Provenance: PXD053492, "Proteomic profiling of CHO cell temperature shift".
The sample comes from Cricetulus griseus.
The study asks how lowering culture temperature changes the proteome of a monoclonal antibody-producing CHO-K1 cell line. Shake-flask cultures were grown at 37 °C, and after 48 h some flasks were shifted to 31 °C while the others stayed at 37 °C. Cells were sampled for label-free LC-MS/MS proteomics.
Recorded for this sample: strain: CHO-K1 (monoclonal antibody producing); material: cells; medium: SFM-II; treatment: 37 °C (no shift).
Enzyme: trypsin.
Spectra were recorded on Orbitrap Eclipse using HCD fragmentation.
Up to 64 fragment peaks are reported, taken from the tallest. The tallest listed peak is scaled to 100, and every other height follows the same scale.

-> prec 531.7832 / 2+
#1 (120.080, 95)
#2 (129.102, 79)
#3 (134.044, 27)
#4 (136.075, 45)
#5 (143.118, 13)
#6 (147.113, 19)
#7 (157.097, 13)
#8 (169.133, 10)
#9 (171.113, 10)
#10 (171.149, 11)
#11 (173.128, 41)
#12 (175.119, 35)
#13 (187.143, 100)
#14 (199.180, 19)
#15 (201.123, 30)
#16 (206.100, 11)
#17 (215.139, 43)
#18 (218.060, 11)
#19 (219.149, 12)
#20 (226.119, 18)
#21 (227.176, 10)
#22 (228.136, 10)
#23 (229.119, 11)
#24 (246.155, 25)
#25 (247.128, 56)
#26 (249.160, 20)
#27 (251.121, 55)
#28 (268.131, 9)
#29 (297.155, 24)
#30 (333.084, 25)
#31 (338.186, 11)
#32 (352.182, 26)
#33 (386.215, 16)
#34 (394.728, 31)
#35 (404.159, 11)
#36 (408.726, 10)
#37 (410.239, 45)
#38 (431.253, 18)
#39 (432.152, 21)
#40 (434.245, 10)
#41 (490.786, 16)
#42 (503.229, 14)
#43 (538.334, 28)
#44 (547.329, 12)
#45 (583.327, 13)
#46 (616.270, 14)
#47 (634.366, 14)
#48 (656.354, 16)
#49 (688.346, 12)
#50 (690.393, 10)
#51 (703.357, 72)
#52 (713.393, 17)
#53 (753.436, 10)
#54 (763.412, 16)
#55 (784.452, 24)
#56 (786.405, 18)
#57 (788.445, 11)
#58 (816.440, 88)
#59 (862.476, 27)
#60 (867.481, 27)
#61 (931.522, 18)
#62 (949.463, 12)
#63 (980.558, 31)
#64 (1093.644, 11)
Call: MFKPQALLD
How sure: 0.99
Alternative assignments: none in contention
Modified residues: none; Chemical formula: C49H79N11O13S; Monoisotopic mass: 1061.5580 Da; Explained intensity: 37%; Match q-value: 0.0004; Precursor neutral mass: 1061.552 Da; Cleavage: one end was not made by the enzyme; Order not fixed by the main ion series: P4-Q5
Assigned peaks:
mz,ion
120.080,imm(F)
816.440,b7
703.357,b6
247.128,y2
251.121,a2
410.239,int PQAL
134.044,y1
352.182,b6²⁺
784.452,y7
297.155,int PQA
931.522,y8
431.253,y4
656.354,y6
229.119,y2-H2O
788.445,a7
408.726,b7²⁺